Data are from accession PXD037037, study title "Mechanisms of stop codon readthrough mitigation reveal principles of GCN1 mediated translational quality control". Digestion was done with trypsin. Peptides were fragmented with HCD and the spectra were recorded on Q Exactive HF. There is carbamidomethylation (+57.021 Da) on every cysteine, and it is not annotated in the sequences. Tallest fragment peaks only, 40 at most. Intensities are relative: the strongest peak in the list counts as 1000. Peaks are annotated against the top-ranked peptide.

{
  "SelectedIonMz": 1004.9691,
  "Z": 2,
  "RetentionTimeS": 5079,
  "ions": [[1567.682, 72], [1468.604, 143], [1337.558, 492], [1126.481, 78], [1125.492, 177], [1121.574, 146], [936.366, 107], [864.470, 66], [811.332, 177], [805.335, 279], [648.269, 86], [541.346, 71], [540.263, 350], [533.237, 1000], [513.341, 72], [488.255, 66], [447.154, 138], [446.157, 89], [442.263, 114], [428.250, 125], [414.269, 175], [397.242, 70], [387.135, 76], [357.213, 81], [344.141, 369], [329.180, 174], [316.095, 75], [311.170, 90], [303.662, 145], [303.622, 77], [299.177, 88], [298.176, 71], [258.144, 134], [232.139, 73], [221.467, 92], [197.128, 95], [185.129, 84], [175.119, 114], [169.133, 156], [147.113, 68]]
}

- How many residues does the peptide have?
  The peptide has 19 residues.

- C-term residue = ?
  K, that is, lysine.

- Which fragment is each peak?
  y4+	533.237
y12+	1337.558
y10+	1125.492
y6+	811.332
a5+	414.269
b4+	329.180
y13+	1468.604
y2-H2O+	258.144
b5+	442.263
b4-H2O+	311.170
y5+	648.269
b2+	185.129
int(SGIV)	357.213
int(PCE)	387.135
y14+	1567.682
y1+	147.113

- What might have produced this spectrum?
  #1 LASGIVMPDGSGIYDPCEK, 0.99